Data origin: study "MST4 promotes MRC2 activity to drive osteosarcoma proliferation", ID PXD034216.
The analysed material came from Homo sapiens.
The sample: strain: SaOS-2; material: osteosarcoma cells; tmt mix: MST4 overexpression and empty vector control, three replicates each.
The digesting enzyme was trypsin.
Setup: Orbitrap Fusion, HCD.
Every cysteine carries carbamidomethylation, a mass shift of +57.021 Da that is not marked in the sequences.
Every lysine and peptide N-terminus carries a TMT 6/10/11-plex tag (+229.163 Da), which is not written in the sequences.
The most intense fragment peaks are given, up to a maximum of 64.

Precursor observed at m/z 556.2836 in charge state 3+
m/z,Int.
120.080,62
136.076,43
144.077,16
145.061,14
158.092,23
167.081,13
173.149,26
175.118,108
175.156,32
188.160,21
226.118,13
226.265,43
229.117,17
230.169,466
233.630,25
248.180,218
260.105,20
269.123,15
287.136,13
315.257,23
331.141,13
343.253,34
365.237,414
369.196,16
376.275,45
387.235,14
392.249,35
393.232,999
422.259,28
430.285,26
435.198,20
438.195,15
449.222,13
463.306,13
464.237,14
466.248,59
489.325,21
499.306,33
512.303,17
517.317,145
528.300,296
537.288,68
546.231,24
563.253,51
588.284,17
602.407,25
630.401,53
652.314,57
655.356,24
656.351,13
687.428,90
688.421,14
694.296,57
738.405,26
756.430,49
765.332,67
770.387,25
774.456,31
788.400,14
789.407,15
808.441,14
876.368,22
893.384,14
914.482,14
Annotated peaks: y1 +R 175.118 | y3 +ME 435.198 | y4 +Q 563.253 | y5 +M 694.296 | y6 +A 765.332 | y7 +Q 893.384 | b1 +I 343.253 | b2 +S 430.285 | b3 +S 517.317 | b4 +L 630.401 | b5 +G 687.428 | b6 +S 774.456 | y1-NH3 158.092 | y2-NH3 287.136 | y4-NH3 546.231 | y7-NH3 876.368 | y7-H2O^2 438.195 | b3-H2O 499.306 | b6-H2O 756.430 | a1 315.257 | a3 489.325 | a4 602.407 | internal QAM 331.141 | tag ion 230.169
Interpretation: ISSLGSQAMQMER, confident, 99%
Formula: C65[13C]4H120N19[15N]O23S2
Mass error: -5.5 ppm
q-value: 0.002
Neutral mass: 1665.829 Da